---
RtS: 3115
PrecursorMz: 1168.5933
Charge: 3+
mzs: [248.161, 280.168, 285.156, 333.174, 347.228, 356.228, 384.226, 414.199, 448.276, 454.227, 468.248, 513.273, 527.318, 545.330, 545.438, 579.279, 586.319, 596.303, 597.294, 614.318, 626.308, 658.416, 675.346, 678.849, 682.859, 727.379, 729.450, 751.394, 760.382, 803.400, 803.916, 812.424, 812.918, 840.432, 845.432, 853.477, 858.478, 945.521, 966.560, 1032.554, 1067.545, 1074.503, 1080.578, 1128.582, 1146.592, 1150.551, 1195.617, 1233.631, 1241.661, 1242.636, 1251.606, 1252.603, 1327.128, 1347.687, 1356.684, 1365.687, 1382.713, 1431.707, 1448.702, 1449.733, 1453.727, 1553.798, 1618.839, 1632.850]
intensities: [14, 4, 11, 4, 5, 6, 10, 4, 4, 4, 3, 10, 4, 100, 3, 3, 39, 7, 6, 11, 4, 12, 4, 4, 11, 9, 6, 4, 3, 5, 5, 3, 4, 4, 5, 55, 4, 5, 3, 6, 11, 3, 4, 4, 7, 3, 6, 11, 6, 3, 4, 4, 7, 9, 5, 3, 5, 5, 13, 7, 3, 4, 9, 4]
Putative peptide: VANVETPENITTIASTMLGLTNSNSSEALPTVTK
Reliability: highly likely, 90%
Next best: -
Modified residues: none | Formula: C148H251N39O56S | Mass error: -3.8 ppm | Bond coverage: 21 of 33 | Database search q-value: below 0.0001 | Protein's organism: Cellulophaga lytica
Peaks accounted for: 248.16 = y2, 285.16 = b3, 347.23 = y3, 356.23 = y7-H2O++, 384.23 = b4, 414.20 = int ANVE, 448.28 = y4, 454.23 = int PENI, 513.27 = b5, 527.32 = y5-H2O, 545.33 = y5, 586.32 = a6, 596.30 = b6-H2O, 597.29 = b6-NH3, 614.32 = b6, 658.42 = y6, 729.45 = y7, 858.48 = y8, 945.52 = y9, 1032.55 = y10, 1067.55 = b10, 1128.58 = y11-H2O, 1146.59 = y11, 1233.63 = y12, 1251.61 = b12-H2O, 1252.60 = b12-NH3, 1347.69 = y13, 1365.69 = b13-NH3, 1382.71 = b13, 1431.71 = y14-NH3, 1448.70 = y14, 1453.73 = b14, 1618.84 = y16

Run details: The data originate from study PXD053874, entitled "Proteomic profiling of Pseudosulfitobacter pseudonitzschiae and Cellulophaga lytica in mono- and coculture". Organisms in this study: Cellulophaga lytica and Pseudosulfitobacter pseudonitzschiae. Sample details: material: cells from agar colonies; medium: RMAR agar (1.2% agar). Proteins were cut into peptides with trypsin. Spectra were recorded on Orbitrap Exploris 480 using HCD fragmentation.